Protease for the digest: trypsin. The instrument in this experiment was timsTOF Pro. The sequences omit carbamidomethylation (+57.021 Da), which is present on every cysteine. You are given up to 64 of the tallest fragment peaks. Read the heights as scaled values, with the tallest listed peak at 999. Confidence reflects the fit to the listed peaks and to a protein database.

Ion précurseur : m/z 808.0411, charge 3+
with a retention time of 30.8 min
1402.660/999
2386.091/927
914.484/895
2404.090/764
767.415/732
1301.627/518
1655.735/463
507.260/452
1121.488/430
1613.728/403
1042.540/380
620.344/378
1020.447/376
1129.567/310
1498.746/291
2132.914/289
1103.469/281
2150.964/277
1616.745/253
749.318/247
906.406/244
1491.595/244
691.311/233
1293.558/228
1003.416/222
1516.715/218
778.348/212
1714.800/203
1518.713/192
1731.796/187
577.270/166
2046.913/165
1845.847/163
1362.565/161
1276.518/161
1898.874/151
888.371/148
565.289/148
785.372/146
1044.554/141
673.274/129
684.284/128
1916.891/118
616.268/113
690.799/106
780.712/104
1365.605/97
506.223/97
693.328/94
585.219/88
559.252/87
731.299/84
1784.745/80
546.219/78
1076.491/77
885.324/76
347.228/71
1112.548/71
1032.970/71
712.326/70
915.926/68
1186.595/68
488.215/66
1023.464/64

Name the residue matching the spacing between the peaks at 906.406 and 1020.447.
Gap of 114.041 observed, consistent with residue mass 114.043 for asparagine (N).

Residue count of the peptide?
Length: 23 residues.

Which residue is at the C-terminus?
Lysine, i.e. K.

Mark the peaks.
y3 (347.23) | y4 (507.26) | y5 (620.34) | y6 (767.42) | y7 (914.48) | y8 (1042.54) | y9 (1129.57) | y9^2+ (565.29) | y10 (1186.60) | y11 (1301.63) | y12 (1402.66) | y13 (1516.72) | y16 (1731.80) | y17 (1845.85) | y18 (1916.89) | y20 (2150.96) | b5 (506.22) | b6 (577.27) | b7 (691.31) | b8 (778.35) | b10 (906.41) | b11 (1020.45) | b12 (1121.49) | b14 (1293.56) | y9-NH3 (1112.55) | y12-NH3^2+ (693.33) | y14-H2O^2+ (785.37) | y16-NH3 (1714.80) | y18-H2O (1898.87) | y19-NH3 (2046.91) | y19-H2O^2+ (1023.46) | y20-H2O (2132.91) | b5-H2O (488.22) | b6-H2O (559.25) | b11-NH3 (1003.42) | b12-H2O (1103.47) | b14-NH3 (1276.52) | b15-H2O (1362.57) | b16-NH3 (1491.60) | b18-H2O (1784.75)

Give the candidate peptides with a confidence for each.
GTLSM(ox)ANSGANTN(deam)GSQFFICTVK
Conf.: 98%

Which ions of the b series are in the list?
b5, b6, b7, b8, b10, b11, b12 and b14.

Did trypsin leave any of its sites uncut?
None present.